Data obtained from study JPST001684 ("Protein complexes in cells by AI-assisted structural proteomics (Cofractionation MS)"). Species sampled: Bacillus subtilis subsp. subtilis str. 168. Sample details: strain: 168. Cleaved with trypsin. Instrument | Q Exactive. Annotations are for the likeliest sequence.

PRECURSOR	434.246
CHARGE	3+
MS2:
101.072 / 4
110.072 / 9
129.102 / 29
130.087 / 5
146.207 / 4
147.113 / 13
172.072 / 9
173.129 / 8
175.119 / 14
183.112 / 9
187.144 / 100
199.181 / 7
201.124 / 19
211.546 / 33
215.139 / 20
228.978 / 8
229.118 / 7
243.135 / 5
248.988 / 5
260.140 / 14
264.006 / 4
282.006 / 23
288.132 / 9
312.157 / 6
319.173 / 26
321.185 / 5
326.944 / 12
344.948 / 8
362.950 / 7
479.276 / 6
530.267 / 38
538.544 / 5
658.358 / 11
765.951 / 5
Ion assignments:
175.12	y1 +R
319.17	y3 +SG
530.27	y6 +GPG
658.36	y7 +K
479.28	y10++ +VTV
215.14	b2 +TL
187.14	a2
173.13	internal-VT-CO
183.11	internal-VT-H2O
201.12	internal-VT
229.12	internal-EV
243.14	internal-LE
Interpretation: TLEVTVKGPGSGR
Match confidence: secure, 99%
Modified residues: none
Molecular formula: C55H97N17O19
Matched intensity: 54%
Bonds covered: 6 of 12
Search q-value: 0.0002
Residues whose order the peaks leave open: T1-L2, V4-V6, G8-G10, S11-G12